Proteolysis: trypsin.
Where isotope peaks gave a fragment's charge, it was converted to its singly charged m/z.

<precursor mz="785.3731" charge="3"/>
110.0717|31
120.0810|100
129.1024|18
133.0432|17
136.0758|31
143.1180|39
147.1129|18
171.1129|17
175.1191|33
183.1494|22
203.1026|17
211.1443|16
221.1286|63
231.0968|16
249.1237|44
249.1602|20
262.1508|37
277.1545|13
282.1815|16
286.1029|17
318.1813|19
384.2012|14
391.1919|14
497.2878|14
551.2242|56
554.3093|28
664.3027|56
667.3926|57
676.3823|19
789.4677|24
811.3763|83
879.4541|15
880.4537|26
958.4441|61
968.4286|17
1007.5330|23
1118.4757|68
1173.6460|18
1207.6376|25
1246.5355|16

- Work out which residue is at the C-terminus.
  Arginine, written R.

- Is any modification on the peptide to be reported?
  Yes; carbamidomethylation on C12 and carbamidomethylation on C16.

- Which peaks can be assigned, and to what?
  Imm-H (110.0717) | Imm-F (120.0810) | Imm-C(cam) (133.0432) | a_2 (143.1180) | b_2 (171.1129) | y_1 (175.1191) | internal LP-CO (183.1494) | internal LP (211.1443) | y_2 (262.1508) | b_3 (318.1813) | internal FVH (384.2012) | y_3 (391.1919) | internal LFVH (497.2878) | y_4 (551.2242) | b_5 (554.3093) | y_5 (664.3027) | b_6 (667.3926) | y_6 (811.3763) | y_7 (958.4441) | b_9 (1007.5330) | y_8 (1118.4757) | y_9 (1246.5355)

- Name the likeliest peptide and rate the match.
  GLFVHLPDQTQC(+57.02)FFLC(+57.02)ESR (prob. 99%)